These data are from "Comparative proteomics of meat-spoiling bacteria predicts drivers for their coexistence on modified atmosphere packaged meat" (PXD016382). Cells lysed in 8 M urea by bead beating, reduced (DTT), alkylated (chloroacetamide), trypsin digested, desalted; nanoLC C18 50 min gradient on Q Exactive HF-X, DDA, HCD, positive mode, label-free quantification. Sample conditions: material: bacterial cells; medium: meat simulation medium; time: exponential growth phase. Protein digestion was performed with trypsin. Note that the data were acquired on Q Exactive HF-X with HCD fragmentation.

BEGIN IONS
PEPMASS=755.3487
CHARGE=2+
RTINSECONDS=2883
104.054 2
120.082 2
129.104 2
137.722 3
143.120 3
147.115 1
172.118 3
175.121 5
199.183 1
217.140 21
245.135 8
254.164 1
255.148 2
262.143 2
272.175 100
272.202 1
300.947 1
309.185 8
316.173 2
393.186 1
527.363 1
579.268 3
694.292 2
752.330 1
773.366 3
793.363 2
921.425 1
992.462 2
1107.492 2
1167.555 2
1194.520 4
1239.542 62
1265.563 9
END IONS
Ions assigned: {"147.115": "y1 +K", "262.143": "y2 +D", "393.186": "y3 +M", "579.268": "y4 +W", "694.292": "y5 +D", "793.363": "y6 +V", "921.425": "y7 +Q", "992.462": "y8 +A", "1107.492": "y9 +D", "1194.520": "y10 +S", "1265.563": "y11 +A", "245.135": "b2 +MI", "316.173": "b3 +A", "129.104": "y1-H2O", "217.140": "a2", "104.054": "imm M"}
Best candidate: MIASDAQVDWMDK
Probability correct: 0.99
PTMs: none
Elemental formula: C64H100N16O22S2
Precursor error: +12.5 ppm
Matched intensity: 25%
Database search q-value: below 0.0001
Neutral mass: 1508.683 Da
Order taken from the database: M1-I2